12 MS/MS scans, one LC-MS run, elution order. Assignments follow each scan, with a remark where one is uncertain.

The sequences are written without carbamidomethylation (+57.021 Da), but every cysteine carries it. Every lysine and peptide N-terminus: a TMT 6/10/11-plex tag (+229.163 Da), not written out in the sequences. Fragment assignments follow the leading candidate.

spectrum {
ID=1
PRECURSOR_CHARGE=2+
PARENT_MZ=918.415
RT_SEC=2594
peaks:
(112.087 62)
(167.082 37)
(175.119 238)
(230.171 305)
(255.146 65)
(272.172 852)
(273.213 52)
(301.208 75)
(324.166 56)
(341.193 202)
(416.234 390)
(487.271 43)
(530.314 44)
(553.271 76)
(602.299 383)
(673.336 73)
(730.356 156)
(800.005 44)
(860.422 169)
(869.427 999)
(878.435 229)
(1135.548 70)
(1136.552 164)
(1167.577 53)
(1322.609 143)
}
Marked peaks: 112.087 R-NH3 immonium | 175.119 y1 | 230.171 intact tag | 255.146 y2-NH3 | 272.172 y2 | 273.213 a1 | 301.208 b1 | 341.193 y3-H3PO4 | 416.234 b2 | 487.271 b3 | 553.271 y5-H3PO4 | 602.299 b4 | 673.336 b5 | 730.356 b6 | 1135.548 y13-H3PO4 | 1136.552 y13-H3PO4 isotope
Match: ADADAGPAGGTAPDS[Phospho]PR picked at isotope +1
Match confidence: near certain
Formula: C69[13C]4H117N21[15N]O31P
Explained intensity: 64%
Cleavages seen: 8 of 16
Neutral mass: 1834.815 Da (M+1 peak)
Stretches of unproven order: P7-S15

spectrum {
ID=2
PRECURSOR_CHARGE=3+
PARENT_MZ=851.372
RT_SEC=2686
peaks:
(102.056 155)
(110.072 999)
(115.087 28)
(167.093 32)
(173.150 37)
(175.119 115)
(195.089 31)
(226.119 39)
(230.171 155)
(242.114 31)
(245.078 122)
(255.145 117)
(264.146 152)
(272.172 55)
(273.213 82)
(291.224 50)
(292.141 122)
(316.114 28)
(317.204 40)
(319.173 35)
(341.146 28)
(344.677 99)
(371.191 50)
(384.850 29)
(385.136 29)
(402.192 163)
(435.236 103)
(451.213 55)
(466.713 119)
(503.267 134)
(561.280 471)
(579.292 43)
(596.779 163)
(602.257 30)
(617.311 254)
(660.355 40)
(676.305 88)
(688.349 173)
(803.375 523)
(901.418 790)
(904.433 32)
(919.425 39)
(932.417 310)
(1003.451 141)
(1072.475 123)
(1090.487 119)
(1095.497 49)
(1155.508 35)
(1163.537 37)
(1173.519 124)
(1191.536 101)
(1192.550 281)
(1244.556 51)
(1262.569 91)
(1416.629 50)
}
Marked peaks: 102.056 E immonium | 110.072 H immonium | 167.093 internal GH-CO | 175.119 y1 | 195.089 internal GH | 226.119 internal PQ | 230.171 intact tag | 245.078 internal DE | 255.145 y2-NH3 | 272.172 y2 | 292.141 internal PGH | 316.114 internal ADE | 317.204 b1 | 341.146 internal PQD | 435.236 y3 | 451.213 y8-H3PO4^2 | 503.267 b3 | 561.280 y5-H3PO4 | 596.779 y11-H3PO4^2 | 617.311 b4 | 660.355 a5 | 676.305 y6-H3PO4 | 688.349 b5 | 803.375 b6 | 901.418 y8-H3PO4 | 932.417 b7 | 1003.451 b8 | 1072.475 b9-H2O | 1090.487 b9 | 1095.497 y10-H3PO4 | 1163.537 a10 | 1173.519 b10-H2O | 1191.536 b10 | 1192.550 y11-H3PO4 | 1244.556 b11-H2O | 1262.569 b11
Match: SGENADEASTAPGHPQDGS[Phospho]YPR
Match confidence: near certain
Formula: C99[13C]4H156N30[15N]O43P
Explained intensity: 85%
Cleavages seen: 13 of 21
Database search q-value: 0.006
Neutral mass: 2551.094 Da
Stretches of unproven order: G2-E3, P12-S19

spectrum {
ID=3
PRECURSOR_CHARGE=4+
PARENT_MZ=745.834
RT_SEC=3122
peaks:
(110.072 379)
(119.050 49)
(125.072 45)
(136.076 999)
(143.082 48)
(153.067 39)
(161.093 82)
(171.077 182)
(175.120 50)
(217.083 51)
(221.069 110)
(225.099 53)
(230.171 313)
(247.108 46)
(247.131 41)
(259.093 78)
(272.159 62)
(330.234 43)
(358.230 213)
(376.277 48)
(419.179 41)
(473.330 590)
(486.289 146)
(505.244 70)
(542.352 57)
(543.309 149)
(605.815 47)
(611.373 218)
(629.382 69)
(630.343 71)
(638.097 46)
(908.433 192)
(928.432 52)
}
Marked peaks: 110.072 H immonium | 136.076 Y immonium | 217.083 internal SE | 225.099 internal SH | 230.171 intact tag | 259.093 internal EE | 330.234 a1 | 358.230 b1 | 376.277 y1 | 419.179 internal GSHH | 473.330 y2 | 486.289 b2 | 542.352 y3-H3PO4 | 543.309 b3 | 605.815 y9-H3PO4^2 | 629.382 y4-H3PO4 | 630.343 b4 | 908.433 b6
Match: QQGSDYTSTSEEEYGSHHSS[Phospho]PK picked at isotope +1
Match confidence: very likely
Formula: C116[13C]8H186N31[15N]2O50P
Explained intensity: 76%
Cleavages seen: 7 of 21
Neutral mass: 2979.307 Da (M+1 peak)
Stretches of unproven order: D5-Y6, T7-S20

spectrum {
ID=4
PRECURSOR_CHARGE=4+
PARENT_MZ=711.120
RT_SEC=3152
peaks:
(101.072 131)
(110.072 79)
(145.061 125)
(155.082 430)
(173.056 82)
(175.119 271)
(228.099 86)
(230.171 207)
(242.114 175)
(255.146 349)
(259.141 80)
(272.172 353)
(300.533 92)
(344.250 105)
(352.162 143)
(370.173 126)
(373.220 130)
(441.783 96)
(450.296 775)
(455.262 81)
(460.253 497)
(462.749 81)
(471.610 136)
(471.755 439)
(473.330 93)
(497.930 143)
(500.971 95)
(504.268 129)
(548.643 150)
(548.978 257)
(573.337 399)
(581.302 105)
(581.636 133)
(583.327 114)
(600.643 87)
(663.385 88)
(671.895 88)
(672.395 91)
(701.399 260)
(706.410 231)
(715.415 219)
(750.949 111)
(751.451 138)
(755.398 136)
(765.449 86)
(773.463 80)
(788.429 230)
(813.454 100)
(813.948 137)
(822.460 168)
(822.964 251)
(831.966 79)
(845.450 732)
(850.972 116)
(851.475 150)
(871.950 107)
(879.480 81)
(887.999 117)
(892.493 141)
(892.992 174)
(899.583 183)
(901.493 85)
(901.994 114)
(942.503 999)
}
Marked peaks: 101.072 Q immonium | 145.061 internal GS | 155.082 internal PG | 173.056 internal N[Deamidated]G | 175.119 y1 | 230.171 intact tag | 242.114 internal PGS | 255.146 y2-NH3 | 272.172 y2 | 370.173 internal PGSQ | 373.220 y3 | 450.296 b4-H3PO4^2 | 460.253 y4 | 462.749 y9-H2O^2 | 471.755 y9^2 | 573.337 y5 | 581.302 b12^3 | 581.636 b12^3 isotope | 583.327 b6^2 | 671.895 b9-H3PO4^2 | 672.395 b9-H3PO4^2 isotope | 701.399 y6 | 715.415 b10-H3PO4^2 | 755.398 b10-H2O^2 | 788.429 y7 | 822.460 b12-H3PO4^2 | 822.964 b12-H3PO4^2 isotope | 845.450 y8 | 850.972 b13-H3PO4^2 | 851.475 b13-H3PO4^2 isotope | 899.583 b4-H3PO4 | 901.493 b14-H3PO4^2 | 901.994 b14-H3PO4^2 isotope | 942.503 y9
Match: RSKS[Phospho]PASTSSVN[Deamidated]GTPGSQLSTPR
Match confidence: very likely
Formula: C109[13C]8H200N33[15N]2O44P
Explained intensity: 71%
Cleavages seen: 11 of 22
Neutral mass: 2840.451 Da
Stretches of unproven order: R1-A6, S7-N12, G13-T14

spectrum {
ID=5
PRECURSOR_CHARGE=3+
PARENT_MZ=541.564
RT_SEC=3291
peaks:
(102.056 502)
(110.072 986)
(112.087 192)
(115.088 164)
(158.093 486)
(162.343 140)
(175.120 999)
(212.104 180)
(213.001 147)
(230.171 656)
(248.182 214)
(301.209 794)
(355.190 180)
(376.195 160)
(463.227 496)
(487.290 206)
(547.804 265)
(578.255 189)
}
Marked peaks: 112.087 R-NH3 immonium | 158.093 y1-NH3 | 175.120 y1 | 230.171 intact tag | 301.209 b1 | 376.195 y3 | 463.227 y4 | 487.290 b2 | 578.255 y5
Match: AWSSTDS[Phospho]DSSNR picked at isotope +1
Match confidence: long shot
Also possible: AWSS[Phospho]TDSDSSNR picked at isotope +1, long shot; AWSST[Phospho]DSDSSNR picked at isotope +1, long shot; AWS[Phospho]STDSDSSNR picked at isotope +1, long shot
Positional isomers that this scan does not fully resolve.
Neutral mass: 1621.670 Da (M+1 peak)

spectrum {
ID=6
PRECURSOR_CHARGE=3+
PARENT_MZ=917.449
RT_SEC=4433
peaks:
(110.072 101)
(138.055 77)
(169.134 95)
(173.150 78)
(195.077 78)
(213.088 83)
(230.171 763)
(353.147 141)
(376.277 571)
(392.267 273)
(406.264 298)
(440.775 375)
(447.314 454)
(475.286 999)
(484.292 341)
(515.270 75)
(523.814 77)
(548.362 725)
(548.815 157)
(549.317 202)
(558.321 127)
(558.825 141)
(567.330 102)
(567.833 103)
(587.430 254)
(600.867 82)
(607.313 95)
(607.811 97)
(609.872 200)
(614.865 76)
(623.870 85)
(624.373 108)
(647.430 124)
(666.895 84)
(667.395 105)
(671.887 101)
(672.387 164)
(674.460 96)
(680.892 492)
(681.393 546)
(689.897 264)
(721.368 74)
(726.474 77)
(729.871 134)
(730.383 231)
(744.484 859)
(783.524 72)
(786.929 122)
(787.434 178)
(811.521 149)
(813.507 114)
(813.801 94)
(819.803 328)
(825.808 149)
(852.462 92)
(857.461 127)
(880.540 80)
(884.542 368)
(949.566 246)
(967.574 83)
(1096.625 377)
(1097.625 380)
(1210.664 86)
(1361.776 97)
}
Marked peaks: 110.072 H immonium | 213.088 internal PD | 230.171 intact tag | 376.277 y1 | 406.264 b3^2 | 440.775 b4-H3PO4^2 | 447.314 y2 | 484.292 b5-H3PO4^2 | 548.362 y3 | 548.815 y9-H3PO4^2 | 549.317 y9-H3PO4^2 isotope | 587.430 b1 | 647.430 y4 | 674.460 b2 | 726.474 y5-H2O | 744.484 y5 | 783.524 a3 | 811.521 b3 | 813.507 y6-H3PO4 | 880.540 b4-H3PO4 | 884.542 y7-H3PO4 | 967.574 b5-H3PO4 | 1096.625 y9-H3PO4 | 1097.625 y9-H3PO4 isotope | 1210.664 y10-H3PO4
Match: KSHS[Phospho]SPS[Phospho]LNPDAS[Phospho]PVTAK
Match confidence: very likely
Also possible: KSHSS[Phospho]PS[Phospho]LNPDAS[Phospho]PVTAK, long shot
Positional isomers that this scan does not fully resolve.
Formula: C101[13C]12H190N26[15N]3O43P3
Explained intensity: 52%
Cleavages seen: 8 of 17
Neutral mass: 2749.325 Da
Stretches of unproven order: S4-S13

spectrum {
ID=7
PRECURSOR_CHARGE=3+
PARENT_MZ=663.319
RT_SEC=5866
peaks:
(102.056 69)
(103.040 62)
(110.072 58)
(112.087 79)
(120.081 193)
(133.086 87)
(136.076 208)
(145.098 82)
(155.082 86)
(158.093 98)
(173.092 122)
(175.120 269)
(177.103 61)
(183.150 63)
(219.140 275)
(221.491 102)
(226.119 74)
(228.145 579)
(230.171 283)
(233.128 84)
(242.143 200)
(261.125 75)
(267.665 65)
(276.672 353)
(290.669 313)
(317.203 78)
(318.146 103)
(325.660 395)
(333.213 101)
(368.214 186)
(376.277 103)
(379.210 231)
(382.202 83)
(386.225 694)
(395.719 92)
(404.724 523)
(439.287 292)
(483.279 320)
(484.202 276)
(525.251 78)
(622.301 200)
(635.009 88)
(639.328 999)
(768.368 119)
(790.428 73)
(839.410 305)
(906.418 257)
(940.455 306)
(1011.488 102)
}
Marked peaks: 102.056 E immonium | 112.087 R-NH3 immonium | 120.081 F immonium | 136.076 Y immonium | 145.098 internal AT-CO | 155.082 internal AT-H2O | 158.093 y1-NH3 | 173.092 internal AT | 175.120 y1 | 230.171 intact tag | 233.128 internal PY-CO | 261.125 internal PY | 317.203 b1 | 318.146 internal PYG | 379.210 y3 | 386.225 b2-H3PO4 | 483.279 b3-H3PO4 | 484.202 b2 | 525.251 y4-NH3 | 622.301 y5-NH3 | 639.328 y5 | 768.368 y6 | 839.410 y7 | 906.418 b6 | 940.455 y8 | 1011.488 y9
Match: SS[Phospho]PPIDAATAEPYGFR
Match confidence: very likely
Formula: C83[13C]4H132N20[15N]O30P
Explained intensity: 57%
Cleavages seen: 10 of 15
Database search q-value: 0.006
Neutral mass: 1986.935 Da
Stretches of unproven order: P3-D6, P12-Y13, G14-F15

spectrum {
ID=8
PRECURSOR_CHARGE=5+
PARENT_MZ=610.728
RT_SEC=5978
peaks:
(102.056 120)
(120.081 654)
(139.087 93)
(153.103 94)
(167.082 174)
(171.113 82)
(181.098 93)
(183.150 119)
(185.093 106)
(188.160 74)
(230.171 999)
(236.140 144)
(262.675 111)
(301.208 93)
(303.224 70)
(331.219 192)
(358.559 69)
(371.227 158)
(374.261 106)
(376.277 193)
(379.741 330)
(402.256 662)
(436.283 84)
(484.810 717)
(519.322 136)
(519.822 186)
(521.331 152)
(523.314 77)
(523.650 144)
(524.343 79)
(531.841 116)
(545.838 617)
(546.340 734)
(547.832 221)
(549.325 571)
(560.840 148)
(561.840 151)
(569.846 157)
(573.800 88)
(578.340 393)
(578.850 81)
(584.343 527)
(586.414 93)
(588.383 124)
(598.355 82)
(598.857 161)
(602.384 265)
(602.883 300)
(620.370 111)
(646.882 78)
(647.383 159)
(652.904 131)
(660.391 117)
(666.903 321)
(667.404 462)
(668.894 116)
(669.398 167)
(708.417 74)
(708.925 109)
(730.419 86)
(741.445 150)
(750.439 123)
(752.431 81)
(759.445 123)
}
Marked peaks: 102.056 E immonium | 120.081 F immonium | 167.082 internal PS-H2O | 185.093 internal PS | 230.171 intact tag | 303.224 a1 | 331.219 b1 | 371.227 y4-NH3^2 | 374.261 a2 | 376.277 y1 | 379.741 y4^2 | 402.256 b2 | 436.283 y5^2 | 484.810 y6^2 | 519.322 y7-H3PO4^2 | 519.822 y7-H3PO4^2 isotope | 521.331 a3 | 545.838 b6^2 | 546.340 b6^2 isotope | 549.325 b3 | 569.846 y8-H3PO4^2 | 602.384 b7^2 | 602.883 b7^2 isotope | 620.370 y9-H3PO4^2 | 666.903 b8^2 | 667.404 b8^2 isotope | 668.894 y10-H3PO4^2 | 669.398 y10-H3PO4^2 isotope | 708.417 b9-H2O^2 | 708.925 b9-H2O^2 isotope | 741.445 y4-NH3
Match: TAFPSKLETT[Phospho]PTTS[Phospho]PLPERK picked at isotope +1
Match confidence: toss-up
Also possible: TAFPSKLET[Phospho]TPTTS[Phospho]PLPERK picked at isotope +1, toss-up
Positional isomers that this scan does not fully resolve.
Neutral mass: 3048.604 Da (M+1 peak)

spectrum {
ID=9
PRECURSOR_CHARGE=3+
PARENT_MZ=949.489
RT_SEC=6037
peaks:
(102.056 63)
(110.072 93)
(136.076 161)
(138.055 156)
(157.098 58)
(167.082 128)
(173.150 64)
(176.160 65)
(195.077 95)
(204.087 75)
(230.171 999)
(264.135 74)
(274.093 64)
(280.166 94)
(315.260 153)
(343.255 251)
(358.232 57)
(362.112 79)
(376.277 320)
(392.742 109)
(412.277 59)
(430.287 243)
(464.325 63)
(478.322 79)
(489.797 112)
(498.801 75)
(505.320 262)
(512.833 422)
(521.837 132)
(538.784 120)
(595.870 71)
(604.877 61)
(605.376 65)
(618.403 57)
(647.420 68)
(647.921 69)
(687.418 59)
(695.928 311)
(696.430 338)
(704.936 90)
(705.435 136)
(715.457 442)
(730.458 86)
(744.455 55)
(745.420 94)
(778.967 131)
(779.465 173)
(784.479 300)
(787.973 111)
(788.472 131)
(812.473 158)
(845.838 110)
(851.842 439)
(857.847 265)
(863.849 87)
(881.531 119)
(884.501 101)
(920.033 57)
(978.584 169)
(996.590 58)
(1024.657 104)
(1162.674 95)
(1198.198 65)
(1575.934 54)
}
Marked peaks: 102.056 E immonium | 230.171 intact tag | 315.260 a1 | 343.255 b1 | 358.232 y4^2 | 362.112 internal PS[Phospho]P | 376.277 y1 | 392.742 y5-H3PO4^2 | 412.277 b2-H2O | 430.287 b2 | 478.322 b5^2 | 489.797 y7-H3PO4^2 | 505.320 y2 | 512.833 b6-H3PO4^2 | 538.784 y7^2 | 604.877 b8-H3PO4^2 | 605.376 b8-H3PO4^2 isotope | 618.403 y3 | 704.936 b10-H3PO4^2 | 705.435 b10-H3PO4^2 isotope | 715.457 y4 | 784.479 y5-H3PO4 | 881.531 y6-H3PO4 | 978.584 y7-H3PO4 | 1024.657 b6-H3PO4
Match: LSPAKS[Phospho]PSLSPS[Phospho]PPS[Phospho]PIEK
Match confidence: toss-up
Also possible: LSPAKS[Phospho]PSLS[Phospho]PSPPS[Phospho]PIEK, long shot; LSPAKSPS[Phospho]LSPS[Phospho]PPS[Phospho]PIEK, long shot
Positional isomers that this scan does not fully resolve.
Neutral mass: 2845.445 Da

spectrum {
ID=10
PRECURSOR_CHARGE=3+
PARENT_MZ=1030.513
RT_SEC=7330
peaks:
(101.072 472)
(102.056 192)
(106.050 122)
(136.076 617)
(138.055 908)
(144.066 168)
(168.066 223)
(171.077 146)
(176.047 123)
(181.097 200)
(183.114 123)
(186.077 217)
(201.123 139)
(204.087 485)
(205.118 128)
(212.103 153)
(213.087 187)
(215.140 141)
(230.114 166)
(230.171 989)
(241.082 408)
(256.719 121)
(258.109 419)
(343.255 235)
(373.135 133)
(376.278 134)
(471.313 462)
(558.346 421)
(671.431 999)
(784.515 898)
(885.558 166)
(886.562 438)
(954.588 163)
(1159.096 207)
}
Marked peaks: 101.072 Q immonium | 102.056 E immonium | 106.050 y1 | 205.118 y2 | 230.171 intact tag | 343.255 b1 | 471.313 b2 | 558.346 b3 | 671.431 b4 | 784.515 b5 | 885.558 b6 | 886.562 b6 isotope | 954.588 b7-H3PO4
Match: LQSLLTS[Phospho]QENSSTTSPARNSLTQEVS picked at isotope +2
Match confidence: long shot
Also possible: LQSLLTSQENSSTTS[Phospho]PARNSLTQEVS picked at isotope +2, long shot; LQSLLTSQENSSTTSPARNS[Phospho]LTQEVS picked at isotope +2, long shot; LQSLLTSQENSSTTSPARNSLT[Phospho]QEVS picked at isotope +2, long shot
Positional isomers that this scan does not fully resolve.
Neutral mass: 3088.517 Da (M+2 peak)

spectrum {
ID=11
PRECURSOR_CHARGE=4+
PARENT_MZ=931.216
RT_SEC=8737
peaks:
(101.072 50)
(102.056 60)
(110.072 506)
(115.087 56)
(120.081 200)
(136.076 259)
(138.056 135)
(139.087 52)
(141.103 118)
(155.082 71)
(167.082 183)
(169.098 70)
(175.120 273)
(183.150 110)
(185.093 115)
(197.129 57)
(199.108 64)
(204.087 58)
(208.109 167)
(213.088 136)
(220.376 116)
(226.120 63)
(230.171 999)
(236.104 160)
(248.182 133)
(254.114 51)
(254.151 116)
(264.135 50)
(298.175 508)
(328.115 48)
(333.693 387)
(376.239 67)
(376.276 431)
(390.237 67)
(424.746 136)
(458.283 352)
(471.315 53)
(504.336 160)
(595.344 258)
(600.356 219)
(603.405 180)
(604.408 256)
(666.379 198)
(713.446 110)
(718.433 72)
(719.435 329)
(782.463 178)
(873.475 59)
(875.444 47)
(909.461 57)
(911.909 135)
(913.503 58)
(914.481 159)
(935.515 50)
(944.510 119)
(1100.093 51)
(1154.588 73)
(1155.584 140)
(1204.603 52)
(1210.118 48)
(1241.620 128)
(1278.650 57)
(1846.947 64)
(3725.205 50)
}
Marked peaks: 101.072 Q immonium | 102.056 E immonium | 110.072 H immonium | 175.120 y1 | 230.171 intact tag | 298.175 b3^2 | 333.693 b4^2 | 390.237 b5^2 | 424.746 b6-H3PO4^2 | 458.283 b2 | 595.344 b3 | 666.379 b4 | 875.444 y7 | 935.515 b7-H3PO4 | 1204.603 y10
Match: LDHALS[Phospho]SPSSPCEEIKNLSLEAIQLCDR picked at isotope +1
Match confidence: likely
Also possible: LDHALSS[Phospho]PSSPCEEIKNLSLEAIQLCDR picked at isotope +1, long shot; LDHALSSPSS[Phospho]PCEEIKNLSLEAIQLCDR picked at isotope +1, long shot
Positional isomers that this scan does not fully resolve.
Neutral mass: 3720.835 Da (M+1 peak)

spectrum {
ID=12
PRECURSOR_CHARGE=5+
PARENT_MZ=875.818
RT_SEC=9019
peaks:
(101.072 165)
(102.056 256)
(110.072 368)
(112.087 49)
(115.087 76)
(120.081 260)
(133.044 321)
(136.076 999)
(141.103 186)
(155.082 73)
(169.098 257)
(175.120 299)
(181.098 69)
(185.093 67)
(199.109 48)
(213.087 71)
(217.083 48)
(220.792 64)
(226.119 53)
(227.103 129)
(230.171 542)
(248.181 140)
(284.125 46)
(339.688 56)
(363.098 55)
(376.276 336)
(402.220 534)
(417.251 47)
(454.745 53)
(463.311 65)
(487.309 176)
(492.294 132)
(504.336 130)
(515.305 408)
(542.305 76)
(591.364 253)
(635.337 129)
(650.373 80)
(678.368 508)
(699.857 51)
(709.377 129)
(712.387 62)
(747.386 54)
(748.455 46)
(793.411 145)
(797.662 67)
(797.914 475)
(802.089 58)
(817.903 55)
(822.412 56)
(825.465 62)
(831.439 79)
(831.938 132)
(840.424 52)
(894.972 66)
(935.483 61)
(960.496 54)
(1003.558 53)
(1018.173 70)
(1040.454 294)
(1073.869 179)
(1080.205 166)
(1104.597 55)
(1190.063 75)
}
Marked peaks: 102.056 E immonium | 110.072 H immonium | 112.087 R-NH3 immonium | 120.081 F immonium | 133.044 C(cam) immonium | 136.076 Y immonium | 141.103 internal PA-CO | 169.098 internal PA | 175.120 y1 | 181.098 internal TP-H2O | 185.093 internal PS | 199.109 internal TP | 213.087 internal DP | 217.083 internal DT | 230.171 intact tag | 284.125 internal DPA | 363.098 internal CSD | 402.220 b2 | 417.251 internal VGFL | 487.309 a3 | 492.294 y4 | 515.305 b3 | 591.364 y5 | 650.373 a4 | 678.368 b4 | 1003.558 y9 | 1040.454 b7
Match: GDIYCSDPALY[Phospho]CPDEREHARRPSVDTPVTDVGFLR picked at isotope +2
Match confidence: toss-up
Also possible: GDIYCSDPALYCPDEREHARRPS[Phospho]VDTPVTDVGFLR picked at isotope +2, long shot; GDIYCSDPALYCPDEREHARRPSVDT[Phospho]PVTDVGFLR picked at isotope +2, long shot; GDIYCS[Phospho]DPALYCPDEREHARRPSVDTPVTDVGFLR picked at isotope +2, long shot
Positional isomers that this scan does not fully resolve.
Neutral mass: 4374.054 Da (M+2 peak)

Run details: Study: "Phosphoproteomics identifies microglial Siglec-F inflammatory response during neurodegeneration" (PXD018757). Sample source (organism): Mus musculus. Phosphoproteomics of mouse models of neurodegeneration (CK-p25, 5XFAD, Tau P301S) in hippocampus and cortex, compared with wild-type or control mice. TMT-multiplexed peptides were enriched for phosphotyrosine, MAPK/CDK substrate motifs or global phosphopeptides. Urea lysis, trypsin digestion, TMT 6/10-plex labelling, pTyr IP plus IMAC, pSer/pThr motif IP, high-pH fractionation, Fe-NTA; nanoLC-MS/MS on Q Exactive Plus/HF-X Orbitrap, HCD. Sample conditions: method: TMT labelled, phosphopeptide enrichment, LC-MS/MS. Digestion protease: trypsin. Fragmentation = HCD.